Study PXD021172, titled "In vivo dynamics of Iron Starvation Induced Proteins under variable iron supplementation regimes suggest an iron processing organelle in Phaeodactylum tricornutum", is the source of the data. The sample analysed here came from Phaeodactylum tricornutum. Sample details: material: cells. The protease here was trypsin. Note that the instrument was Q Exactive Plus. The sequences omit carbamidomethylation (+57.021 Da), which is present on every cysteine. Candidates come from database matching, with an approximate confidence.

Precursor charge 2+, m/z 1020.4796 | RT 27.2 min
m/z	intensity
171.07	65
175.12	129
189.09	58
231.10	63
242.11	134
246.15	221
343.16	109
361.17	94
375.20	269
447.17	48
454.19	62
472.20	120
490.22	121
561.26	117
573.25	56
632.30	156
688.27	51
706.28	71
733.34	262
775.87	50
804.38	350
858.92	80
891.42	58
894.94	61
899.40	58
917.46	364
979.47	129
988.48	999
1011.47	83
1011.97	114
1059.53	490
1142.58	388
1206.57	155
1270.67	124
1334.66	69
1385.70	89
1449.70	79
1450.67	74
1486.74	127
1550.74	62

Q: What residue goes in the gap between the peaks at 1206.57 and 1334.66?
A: The distance between the peaks is 128.09, which fits the residue mass of lysine (K), 128.09.

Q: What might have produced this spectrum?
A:
  STATETDKM[+15.9949]AALATAADEAR - 0.99

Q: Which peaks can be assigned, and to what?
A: 175.12 y1; 246.15 y2; 375.20 y3; 561.26 y5; 632.30 y6; 733.34 y7; 804.38 y8; 917.46 y9; 1059.53 y11; 1206.57 y12; 1334.66 y13; 1449.70 y14; 189.09 b2; 361.17 b4; 490.22 b5; 706.28 b7; 1550.74 b16; 775.87 b16 2+; 1142.58 y12-CH4SO; 1270.67 y13-CH4SO; 1385.70 y14-CH4SO; 1486.74 y15-CH4SO; 171.07 b2-H2O; 242.11 b3-H2O; 343.16 b4-H2O; 472.20 b5-H2O; 573.25 b6-H2O; 688.27 b7-H2O; 1011.47 prec-H2O 2+; 1011.97 prec-NH3 2+; 231.10 TE internal; 447.17 TETD internal

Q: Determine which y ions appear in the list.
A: y1, y2, y3, y5, y6, y7, y8, y9, y11, y12, y13 and y14.

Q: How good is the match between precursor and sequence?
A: From the calculated m/z, 1020.4811, an error of -1.5 ppm follows.

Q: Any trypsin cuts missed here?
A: Yes, 1: after K8.